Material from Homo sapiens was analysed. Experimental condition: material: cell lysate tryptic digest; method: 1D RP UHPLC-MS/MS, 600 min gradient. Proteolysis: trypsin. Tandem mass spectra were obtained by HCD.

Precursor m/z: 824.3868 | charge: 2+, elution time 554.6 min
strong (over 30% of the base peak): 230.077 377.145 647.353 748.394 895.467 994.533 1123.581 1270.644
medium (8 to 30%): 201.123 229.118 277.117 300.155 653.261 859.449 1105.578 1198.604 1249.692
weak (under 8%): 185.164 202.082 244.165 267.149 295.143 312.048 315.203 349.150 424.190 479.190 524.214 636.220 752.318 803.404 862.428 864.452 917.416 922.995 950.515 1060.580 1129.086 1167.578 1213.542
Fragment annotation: 201.123 (int. EV-CO); 202.082 (a2); 229.118 (int. EV); 230.077 (b2); 267.149 (int. FF-CO); 277.117 (int. FE); 295.143 (int. FF); 349.150 (a3); 377.145 (b3); 524.214 (b4); 647.353 (y5); 653.261 (b5); 748.394 (y6); 752.318 (b6); 895.467 (y7); 994.533 (y8); 1123.581 (y9); 1270.644 (y10)
Call: DNFFEVFTPVFER picked at isotope +1 (good)
Molecular formula: C79H107N17O22
Theoretical neutral mass: 1645.7777 Da
Share of listed intensity explained: 78%
Bond coverage: 7 of 12
Protein: DnaJ homolog subfamily C member 2 (DNAJC2, Q99543)
Neutral mass: 1646.759 Da (M+1 peak)
Order taken from the database: D1-N2, P9-R13